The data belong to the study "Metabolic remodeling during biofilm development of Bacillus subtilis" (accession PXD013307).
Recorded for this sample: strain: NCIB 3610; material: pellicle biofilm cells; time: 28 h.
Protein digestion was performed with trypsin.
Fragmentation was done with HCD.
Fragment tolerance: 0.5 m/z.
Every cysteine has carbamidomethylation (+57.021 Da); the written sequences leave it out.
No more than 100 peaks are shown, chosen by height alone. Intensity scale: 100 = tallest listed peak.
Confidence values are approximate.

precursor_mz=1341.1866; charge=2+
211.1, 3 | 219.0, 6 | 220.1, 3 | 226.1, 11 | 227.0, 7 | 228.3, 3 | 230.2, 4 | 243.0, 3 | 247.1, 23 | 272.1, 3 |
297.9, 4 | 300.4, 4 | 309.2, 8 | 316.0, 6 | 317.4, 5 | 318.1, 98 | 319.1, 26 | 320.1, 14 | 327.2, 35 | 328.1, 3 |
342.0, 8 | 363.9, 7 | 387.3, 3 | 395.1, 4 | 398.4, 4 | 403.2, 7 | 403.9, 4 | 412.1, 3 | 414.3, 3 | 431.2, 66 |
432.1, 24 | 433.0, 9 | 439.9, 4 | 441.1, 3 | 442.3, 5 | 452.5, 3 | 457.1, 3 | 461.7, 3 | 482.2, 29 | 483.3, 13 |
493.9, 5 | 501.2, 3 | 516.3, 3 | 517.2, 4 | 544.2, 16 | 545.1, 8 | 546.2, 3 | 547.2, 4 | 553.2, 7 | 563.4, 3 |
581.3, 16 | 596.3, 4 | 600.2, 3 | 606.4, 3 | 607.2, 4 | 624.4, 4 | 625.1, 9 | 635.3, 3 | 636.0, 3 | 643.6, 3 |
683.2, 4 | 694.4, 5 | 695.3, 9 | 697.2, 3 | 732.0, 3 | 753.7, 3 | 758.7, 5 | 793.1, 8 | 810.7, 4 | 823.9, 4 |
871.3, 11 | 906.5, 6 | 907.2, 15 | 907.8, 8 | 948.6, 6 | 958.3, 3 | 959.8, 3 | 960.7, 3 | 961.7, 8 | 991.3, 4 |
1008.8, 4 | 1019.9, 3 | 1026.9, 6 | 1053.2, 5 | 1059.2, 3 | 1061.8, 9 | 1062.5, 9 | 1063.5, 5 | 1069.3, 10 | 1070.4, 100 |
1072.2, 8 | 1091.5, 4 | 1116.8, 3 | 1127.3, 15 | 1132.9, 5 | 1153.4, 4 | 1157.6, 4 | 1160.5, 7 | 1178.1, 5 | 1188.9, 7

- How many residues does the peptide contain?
  Its length is 25 residues.

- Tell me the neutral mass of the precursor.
  Evaluating 2 × (m/z − 1.00728) gives 2680.359 Da.

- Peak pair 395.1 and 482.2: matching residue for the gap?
  The residue matching the gap of 87.1 is serine (S), residue mass 87.0.

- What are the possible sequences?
  DMAILPQTPEAPSGLTVHELVSYGR
Estimated confidence: 99%
Close rivals: none close

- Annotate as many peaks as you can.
  247.1	b2
318.1	b3
395.1	y3
403.2	a4
431.2	b4
432.1	b4 M+1
482.2	y4
516.3	a5
544.2	b5
581.3	y5
694.4	y6
1160.5	y10